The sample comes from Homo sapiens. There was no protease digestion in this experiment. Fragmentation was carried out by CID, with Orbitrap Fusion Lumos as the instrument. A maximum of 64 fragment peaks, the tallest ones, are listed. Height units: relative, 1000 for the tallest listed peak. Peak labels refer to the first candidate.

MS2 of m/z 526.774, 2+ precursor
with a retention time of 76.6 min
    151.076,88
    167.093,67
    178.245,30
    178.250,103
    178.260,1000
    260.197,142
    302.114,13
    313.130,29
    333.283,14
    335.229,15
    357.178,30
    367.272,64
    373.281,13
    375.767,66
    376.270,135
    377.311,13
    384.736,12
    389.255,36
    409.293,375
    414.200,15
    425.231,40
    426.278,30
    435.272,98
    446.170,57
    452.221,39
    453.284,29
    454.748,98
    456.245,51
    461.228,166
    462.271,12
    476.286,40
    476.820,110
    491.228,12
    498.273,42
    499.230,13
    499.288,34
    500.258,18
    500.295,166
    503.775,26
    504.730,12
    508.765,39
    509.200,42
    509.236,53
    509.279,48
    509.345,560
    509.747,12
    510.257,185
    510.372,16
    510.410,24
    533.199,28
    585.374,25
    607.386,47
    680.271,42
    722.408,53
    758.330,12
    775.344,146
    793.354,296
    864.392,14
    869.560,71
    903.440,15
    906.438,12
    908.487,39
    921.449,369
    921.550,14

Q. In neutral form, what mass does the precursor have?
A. M = (m/z − 1.00728) × 2 = 1051.533 Da.

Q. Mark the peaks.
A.
| m/z | ion |
|---|---|
| 260.197 | y2 +KI |
| 373.281 | y3 +L |
| 607.386 | y5 +SF |
| 722.408 | y6 +D |
| 908.487 | y7 +W |
| 454.748 | y7 2+ |
| 498.273 | y8 2+ +S |
| 446.170 | b4 |
| 533.199 | b5 +S |
| 680.271 | b6 +F |
| 793.354 | b7 +L |
| 921.449 | b8 +K |
| 461.228 | b8 2+ |
| 313.130 | b3-H2O |
| 775.344 | b7-H2O |
| 903.440 | b8-H2O |
| 452.221 | b8-H2O 2+ |
| 389.255 | int FLK |
| 476.286 | int SFLK |

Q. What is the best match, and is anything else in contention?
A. GSWDSFLKI (very strong)

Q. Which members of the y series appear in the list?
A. y2, y3, y5, y6, y7 and y8.